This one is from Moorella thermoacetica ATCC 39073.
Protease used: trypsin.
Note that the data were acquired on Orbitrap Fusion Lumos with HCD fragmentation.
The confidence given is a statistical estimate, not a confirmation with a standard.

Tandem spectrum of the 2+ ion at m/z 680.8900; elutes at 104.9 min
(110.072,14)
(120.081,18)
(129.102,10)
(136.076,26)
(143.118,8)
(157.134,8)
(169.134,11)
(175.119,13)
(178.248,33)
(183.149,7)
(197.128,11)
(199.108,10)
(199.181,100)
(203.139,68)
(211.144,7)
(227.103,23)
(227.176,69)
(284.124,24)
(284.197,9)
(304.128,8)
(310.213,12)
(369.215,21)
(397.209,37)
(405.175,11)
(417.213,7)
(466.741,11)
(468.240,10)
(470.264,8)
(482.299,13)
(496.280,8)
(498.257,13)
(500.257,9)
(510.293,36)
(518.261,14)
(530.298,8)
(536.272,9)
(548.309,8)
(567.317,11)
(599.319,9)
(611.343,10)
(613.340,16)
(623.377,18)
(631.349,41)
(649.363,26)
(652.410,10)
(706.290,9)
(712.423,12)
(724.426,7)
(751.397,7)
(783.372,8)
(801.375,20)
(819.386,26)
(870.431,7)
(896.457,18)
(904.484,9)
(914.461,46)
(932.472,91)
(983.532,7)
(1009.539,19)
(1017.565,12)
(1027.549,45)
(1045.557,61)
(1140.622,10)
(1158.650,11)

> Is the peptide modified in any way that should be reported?
Modifications to report: none.

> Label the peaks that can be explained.
immonium Y 136.076 | int(TP) 199.108 | a2 199.181 | y2 203.139 | int(PE) 227.103 | b2 227.176 | int(PEG) 284.124 | int(GIL) 284.197 | int(PEGI) 397.209 | int(PEGIL) 510.293 | b5-18 530.298 | b5 548.309 | int(PEGILL) 623.377 | b6-18 631.349 | b6 649.363 | y7 712.423 | a9 904.484 | b9-18 914.461 | b9 932.472 | a10 1017.565 | b10-18 1027.549 | b10 1045.557 | b11-18 1140.622 | b11 1158.650

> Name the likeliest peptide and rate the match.
IIYGTTPEGILLA, 99%

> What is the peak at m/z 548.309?
The peak at m/z 548.309 is assigned to b5, which represents the first 5 residues (IIYGT), charge 1+.

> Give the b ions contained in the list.
b2, b5, b6, b9, b10 and b11.